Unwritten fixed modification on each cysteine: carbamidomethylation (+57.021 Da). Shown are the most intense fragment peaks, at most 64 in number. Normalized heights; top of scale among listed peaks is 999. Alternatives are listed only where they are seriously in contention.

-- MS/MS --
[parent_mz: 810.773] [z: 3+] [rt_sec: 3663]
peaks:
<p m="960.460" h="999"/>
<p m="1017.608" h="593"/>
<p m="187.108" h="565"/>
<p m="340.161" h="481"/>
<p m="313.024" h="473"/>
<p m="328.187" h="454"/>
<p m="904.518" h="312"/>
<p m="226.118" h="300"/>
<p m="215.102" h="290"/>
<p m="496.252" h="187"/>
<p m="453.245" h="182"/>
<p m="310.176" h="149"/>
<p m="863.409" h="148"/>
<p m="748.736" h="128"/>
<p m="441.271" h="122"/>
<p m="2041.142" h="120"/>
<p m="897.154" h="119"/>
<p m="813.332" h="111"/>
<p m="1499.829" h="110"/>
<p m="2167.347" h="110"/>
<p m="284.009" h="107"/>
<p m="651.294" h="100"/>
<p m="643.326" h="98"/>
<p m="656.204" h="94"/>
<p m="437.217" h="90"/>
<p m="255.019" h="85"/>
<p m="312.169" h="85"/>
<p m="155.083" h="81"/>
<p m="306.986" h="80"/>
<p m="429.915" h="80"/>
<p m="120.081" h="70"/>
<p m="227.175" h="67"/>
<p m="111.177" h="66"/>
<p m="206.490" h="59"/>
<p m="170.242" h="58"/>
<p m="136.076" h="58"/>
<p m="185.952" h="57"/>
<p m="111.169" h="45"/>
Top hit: DVLLLVHNLPQNLPGYFWYK via the M+1 peak
Confidence: fairly high
Modifications: none | Formula: C119H173N27O28 | Calculated mass: 2428.2943 Da | Share of listed intensity explained: 72% | Cleavages seen: 10 of 19 | Protein: Pregnancy-specific beta-1-glycoprotein 9 (PSG9, Q00887) | Location: 50-69 | Taxon: Homo sapiens | Order not shown by the fragments: D1-V2, L5-N8, P10-L13, G15-Y16, Y19-K20
Assigned peaks:
mz,ion
120.081,imm F
136.076,imm Y
155.083,internal PG
187.108,a2
215.102,b2
226.118,internal PQ
227.175,internal LL
310.176,y2
328.187,b3
340.161,internal PQN
441.271,b4
453.245,internal NLPQ
496.252,y3
643.326,y4
651.294,internal PGYFW
863.409,y6
904.518,b8
960.460,y7
1017.608,b9

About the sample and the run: The specimen is from Homo sapiens. Proteins were digested with trypsin. Fragmentation | HCD.